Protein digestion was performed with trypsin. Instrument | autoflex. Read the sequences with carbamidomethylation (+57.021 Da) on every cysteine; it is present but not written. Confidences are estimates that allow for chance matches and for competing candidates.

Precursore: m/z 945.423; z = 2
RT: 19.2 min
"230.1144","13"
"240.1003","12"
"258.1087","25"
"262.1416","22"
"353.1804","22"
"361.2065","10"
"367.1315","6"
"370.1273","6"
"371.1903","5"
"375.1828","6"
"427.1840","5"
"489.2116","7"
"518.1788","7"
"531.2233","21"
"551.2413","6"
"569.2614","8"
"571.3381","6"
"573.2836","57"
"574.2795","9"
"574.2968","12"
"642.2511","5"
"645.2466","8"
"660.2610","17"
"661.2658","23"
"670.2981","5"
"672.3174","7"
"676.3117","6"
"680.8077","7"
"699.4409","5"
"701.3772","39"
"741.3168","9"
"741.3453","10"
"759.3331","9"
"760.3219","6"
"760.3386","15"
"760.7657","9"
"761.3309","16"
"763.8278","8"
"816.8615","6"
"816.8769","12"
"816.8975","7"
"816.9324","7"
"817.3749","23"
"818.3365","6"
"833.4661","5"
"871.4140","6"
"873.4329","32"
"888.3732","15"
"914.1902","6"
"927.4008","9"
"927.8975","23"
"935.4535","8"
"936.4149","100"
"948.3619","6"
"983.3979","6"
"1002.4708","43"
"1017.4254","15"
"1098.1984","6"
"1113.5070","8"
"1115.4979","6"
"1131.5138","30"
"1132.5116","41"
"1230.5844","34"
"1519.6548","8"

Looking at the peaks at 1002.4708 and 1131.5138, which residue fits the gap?
The spacing comes out at 129.0430. That corresponds to glutamate (E), residue mass 129.0426.

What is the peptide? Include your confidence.
EQICEVEEGDKPDVDK (99%)

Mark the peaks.
230.1144 a2; 240.1003 b2-H2O; 258.1087 b2; 262.1416 y2; 353.1804 b3-H2O; 361.2065 y3; 371.1903 b3; 427.1840 internal PDVD; 531.2233 b4; 573.2836 y5; 642.2511 b5-H2O; 660.2610 b5; 701.3772 y6; 741.3168 b6-H2O; 759.3331 b6; 760.3386 y13++; 816.8769 y14++; 817.3749 y14++ iso1; 873.4329 y8; 888.3732 b7; 936.4149 p-H2O++; 1002.4708 y9; 1017.4254 b8; 1113.5070 y10-H2O; 1131.5138 y10; 1132.5116 y10 iso1; 1230.5844 y11; 1519.6548 y13

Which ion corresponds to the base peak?
The peak at m/z 936.4149 belongs to p-H2O++, i.e. the whole peptide after loss of water.